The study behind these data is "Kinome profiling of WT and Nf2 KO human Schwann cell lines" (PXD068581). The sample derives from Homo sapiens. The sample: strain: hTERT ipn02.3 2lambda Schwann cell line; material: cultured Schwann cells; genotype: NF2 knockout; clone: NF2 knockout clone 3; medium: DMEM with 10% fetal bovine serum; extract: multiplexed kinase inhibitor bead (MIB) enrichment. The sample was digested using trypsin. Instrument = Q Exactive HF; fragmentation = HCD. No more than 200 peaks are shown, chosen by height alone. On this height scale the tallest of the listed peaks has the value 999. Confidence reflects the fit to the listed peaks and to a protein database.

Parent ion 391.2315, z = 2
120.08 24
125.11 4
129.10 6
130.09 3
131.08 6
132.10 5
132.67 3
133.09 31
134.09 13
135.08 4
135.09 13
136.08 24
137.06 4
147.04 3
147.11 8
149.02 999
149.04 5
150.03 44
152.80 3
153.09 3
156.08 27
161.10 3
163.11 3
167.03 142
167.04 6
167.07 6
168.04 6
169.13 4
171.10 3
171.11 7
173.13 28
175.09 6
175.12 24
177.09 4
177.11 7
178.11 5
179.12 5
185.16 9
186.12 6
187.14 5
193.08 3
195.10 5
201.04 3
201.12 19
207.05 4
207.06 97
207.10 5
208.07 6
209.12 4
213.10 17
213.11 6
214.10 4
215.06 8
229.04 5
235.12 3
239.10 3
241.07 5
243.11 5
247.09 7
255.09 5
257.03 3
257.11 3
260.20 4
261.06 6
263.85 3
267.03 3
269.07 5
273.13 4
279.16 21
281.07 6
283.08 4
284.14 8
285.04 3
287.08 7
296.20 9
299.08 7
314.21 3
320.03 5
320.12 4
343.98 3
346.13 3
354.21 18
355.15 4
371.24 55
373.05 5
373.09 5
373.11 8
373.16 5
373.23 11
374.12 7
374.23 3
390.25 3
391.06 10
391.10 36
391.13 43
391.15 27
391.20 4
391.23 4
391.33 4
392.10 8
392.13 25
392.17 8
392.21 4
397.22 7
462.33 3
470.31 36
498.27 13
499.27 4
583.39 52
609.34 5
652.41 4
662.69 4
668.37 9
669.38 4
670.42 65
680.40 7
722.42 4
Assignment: IGITLAGH
Certainty: 0.75
Other possibilities: other (0.25)
Neutral mass: 780.448 Da
Marked peaks: y1 (156.08); b2 (171.11); y2 (213.10); y2 M+1 (214.10); y3 (284.14); y4 (397.22); y5 (498.27); y5 M+1 (499.27); y7 (668.37); y7 M+1 (669.38)